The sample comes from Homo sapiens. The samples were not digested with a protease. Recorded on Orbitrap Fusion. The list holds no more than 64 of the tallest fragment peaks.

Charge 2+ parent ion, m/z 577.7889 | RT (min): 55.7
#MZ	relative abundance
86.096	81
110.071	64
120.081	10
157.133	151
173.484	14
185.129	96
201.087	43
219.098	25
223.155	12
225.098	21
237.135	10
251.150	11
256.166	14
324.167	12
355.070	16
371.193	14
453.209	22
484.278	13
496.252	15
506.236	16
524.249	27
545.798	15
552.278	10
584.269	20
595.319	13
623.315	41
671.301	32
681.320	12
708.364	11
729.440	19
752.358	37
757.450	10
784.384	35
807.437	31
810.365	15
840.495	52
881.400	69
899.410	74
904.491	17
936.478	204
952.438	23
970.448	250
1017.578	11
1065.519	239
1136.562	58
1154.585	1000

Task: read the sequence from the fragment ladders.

The precursor's neutral mass is 1153.563 Da, given m/z 577.7889 and charge 2+.

Reading from the C-terminal end, the y series starts at water plus a proton (19.018):
y2 219.098: +200.080 = a gap, perhaps A + E, or C + P
y(n) 584.269: +365.171 = residues left unassigned
y(n) 671.301: +87.032 = S
y(n) 784.384: +113.083 = L/I
y(n) 899.410: +115.026 = D
y(n) 970.448: +71.038 = A
Remaining mass between the last y ion and MH+: 184.12 = a gap, perhaps A + L/I

In the b series, reading runs from the N-terminus and begins at a proton (1.007):
b2 185.129: +184.122 = a gap, perhaps A + L/I
b3 256.166: +71.037 = A
b4 371.193: +115.027 = D
b5 484.278: +113.085 = L/I
b7 708.364: +224.086 = a gap, perhaps H + S
b8 807.437: +99.073 = V
b9 936.478: +129.041 = E
b10 1065.519: +129.041 = E
What is left from the last b ion to MH+ less water: 71.04 = A

Given the precursor mass, the b ion at 708.364 and the y ion at 584.269 break bonds that are 137.06 apart: H

These steps get as far as <gap 184.122>ADLSHVEEA, leaving the gaps open. L = Leu or Ile.

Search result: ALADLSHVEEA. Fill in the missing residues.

AL weighs 184.121, for the gap of 184.122.
Whole peptide: calculated 1153.562 Da, measured 1153.563.

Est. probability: 99%
Fragment annotation:
m/z 86.10: L/I immonium
m/z 110.07: H immonium
m/z 157.13: a2
m/z 185.13: b2
m/z 201.09: y2-H2O
m/z 219.10: y2
m/z 225.10: SH internal
m/z 237.14: HV internal
m/z 256.17: b3
m/z 324.17: SHV internal
m/z 371.19: b4
m/z 453.21: DLSH internal
m/z 484.28: b5
m/z 584.27: y5
m/z 671.30: y6
m/z 708.36: b7
m/z 784.38: y7
m/z 807.44: b8
m/z 881.40: y8-H2O
m/z 899.41: y8
m/z 936.48: b9
m/z 952.44: y9-H2O
m/z 970.45: y9
m/z 1065.52: b10